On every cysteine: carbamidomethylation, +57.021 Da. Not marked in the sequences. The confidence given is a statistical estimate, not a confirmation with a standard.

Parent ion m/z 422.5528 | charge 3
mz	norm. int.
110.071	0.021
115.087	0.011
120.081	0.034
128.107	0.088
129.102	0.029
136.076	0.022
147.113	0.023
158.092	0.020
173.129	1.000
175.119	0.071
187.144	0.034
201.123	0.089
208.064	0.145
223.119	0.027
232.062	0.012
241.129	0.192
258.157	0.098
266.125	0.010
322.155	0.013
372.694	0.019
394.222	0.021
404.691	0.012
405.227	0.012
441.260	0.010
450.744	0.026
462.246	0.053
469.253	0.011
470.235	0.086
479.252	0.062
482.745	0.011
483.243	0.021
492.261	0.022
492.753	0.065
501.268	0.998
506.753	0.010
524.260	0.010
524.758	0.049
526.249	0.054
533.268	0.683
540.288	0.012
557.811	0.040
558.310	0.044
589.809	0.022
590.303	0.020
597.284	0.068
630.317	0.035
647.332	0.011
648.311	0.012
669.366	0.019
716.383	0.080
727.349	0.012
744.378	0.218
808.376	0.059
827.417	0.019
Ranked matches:
#1 SITRPNAGFM(ox)R: 99%
Elemental formula: C53H88N18O16S; Precursor mass error: +1.5 ppm; Bond coverage: 8 of 10; Observed mass: 1264.637 Da
Annotated peaks: 120.081: F immonium, 158.092: y1-NH3, 173.129: a2, 175.119: y1, 201.123: b2, 258.157: y2-CH4SO, 322.155: y2, 372.694: y7-CH4SO 2+, 404.691: y7 2+, 405.227: y3-CH4SO, 450.744: y8-CH4SO 2+, 462.246: y4-CH4SO, 469.253: int. TRPN, 482.745: y8 2+, 501.268: y9-CH4SO 2+, 524.260: y9-H2O 2+, 524.758: y9-NH3 2+, 526.249: y4, 533.268: y9 2+, 557.811: y10-CH4SO 2+, 558.310: y10-CH4SO 2+ 13C, 589.809: y10 2+, 597.284: y5, 669.366: b6, 744.378: y7-CH4SO, 808.376: y7

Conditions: Origin (species): Homo sapiens. Proteins were subjected to digestion with trypsin. Peptides were fragmented with HCD.